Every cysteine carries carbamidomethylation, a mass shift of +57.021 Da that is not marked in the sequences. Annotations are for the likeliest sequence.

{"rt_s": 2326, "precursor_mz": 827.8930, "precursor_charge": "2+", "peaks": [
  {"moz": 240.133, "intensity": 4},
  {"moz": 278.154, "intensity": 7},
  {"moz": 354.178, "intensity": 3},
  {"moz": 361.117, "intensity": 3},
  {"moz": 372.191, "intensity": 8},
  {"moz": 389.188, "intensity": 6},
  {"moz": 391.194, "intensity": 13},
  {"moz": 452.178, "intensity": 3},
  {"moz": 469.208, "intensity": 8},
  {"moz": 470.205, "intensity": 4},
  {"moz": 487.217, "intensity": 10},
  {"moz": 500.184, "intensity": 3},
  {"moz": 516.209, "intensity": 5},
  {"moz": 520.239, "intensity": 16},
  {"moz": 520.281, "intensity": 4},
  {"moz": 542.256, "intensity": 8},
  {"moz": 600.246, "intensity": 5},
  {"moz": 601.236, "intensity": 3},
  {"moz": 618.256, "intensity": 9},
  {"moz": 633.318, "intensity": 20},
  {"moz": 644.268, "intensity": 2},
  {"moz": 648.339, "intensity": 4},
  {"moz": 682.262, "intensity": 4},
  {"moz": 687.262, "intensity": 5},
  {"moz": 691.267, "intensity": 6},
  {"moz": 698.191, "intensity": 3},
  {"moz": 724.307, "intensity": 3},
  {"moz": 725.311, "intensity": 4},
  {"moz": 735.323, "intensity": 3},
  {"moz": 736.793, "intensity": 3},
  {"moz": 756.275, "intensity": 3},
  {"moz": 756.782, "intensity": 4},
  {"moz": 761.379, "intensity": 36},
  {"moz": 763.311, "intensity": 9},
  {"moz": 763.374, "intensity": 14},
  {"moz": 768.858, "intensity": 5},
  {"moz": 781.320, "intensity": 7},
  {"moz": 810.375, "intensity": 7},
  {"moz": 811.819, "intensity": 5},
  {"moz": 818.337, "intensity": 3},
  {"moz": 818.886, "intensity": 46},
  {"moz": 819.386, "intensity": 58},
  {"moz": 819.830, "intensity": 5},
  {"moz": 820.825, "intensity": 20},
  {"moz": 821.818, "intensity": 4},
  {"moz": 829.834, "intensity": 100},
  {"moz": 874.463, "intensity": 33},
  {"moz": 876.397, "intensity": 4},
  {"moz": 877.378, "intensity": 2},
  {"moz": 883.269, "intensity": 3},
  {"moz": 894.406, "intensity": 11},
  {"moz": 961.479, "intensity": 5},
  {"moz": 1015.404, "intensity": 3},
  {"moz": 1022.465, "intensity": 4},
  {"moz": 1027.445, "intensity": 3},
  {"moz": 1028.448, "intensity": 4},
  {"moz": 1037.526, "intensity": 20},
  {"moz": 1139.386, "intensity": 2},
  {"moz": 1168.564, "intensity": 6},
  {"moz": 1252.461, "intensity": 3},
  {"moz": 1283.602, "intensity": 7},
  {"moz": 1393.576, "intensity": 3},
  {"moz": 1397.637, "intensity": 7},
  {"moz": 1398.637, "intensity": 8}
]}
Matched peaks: [(391.194, "y3 +SER"), (520.239, "y4 +E"), (633.318, "y5 +L"), (761.379, "y6 +Q"), (874.463, "y7 +L"), (1037.526, "y8 +Y"), (1168.564, "y9 +M"), (1283.602, "y10 +D"), (1397.637, "y11 +N"), (763.374, "y12 2+ +K"), (372.191, "b3 +EKN"), (487.217, "b4 +D"), (618.256, "b5 +M"), (781.320, "b6 +Y"), (894.406, "b7 +L"), (1022.465, "b8 +Q"), (240.133, "b2-H2O"), (354.178, "b3-H2O"), (469.208, "b4-H2O"), (600.246, "b5-H2O"), (601.236, "b5-NH3"), (763.311, "b6-H2O"), (876.397, "b7-H2O"), (877.378, "b7-NH3"), (818.886, "p-H2O 2+"), (819.386, "p-NH3 2+"), (361.117, "internal NDM"), (1398.637, "y11 iso1")]
Top candidate: EKNDMYLQLESER - 0.99
PTMs: none | Calculated mass: 1653.7668 Da | Error: +2.8 ppm | Explained intensity: 59% | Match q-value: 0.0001 | Order taken from the database: S11-R13

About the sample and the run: Taxon: Adineta vaga. Sample conditions: material: whole animal soluble protein extract. Proteins were proteolysed with trypsin. The peptides were measured on timsTOF Pro.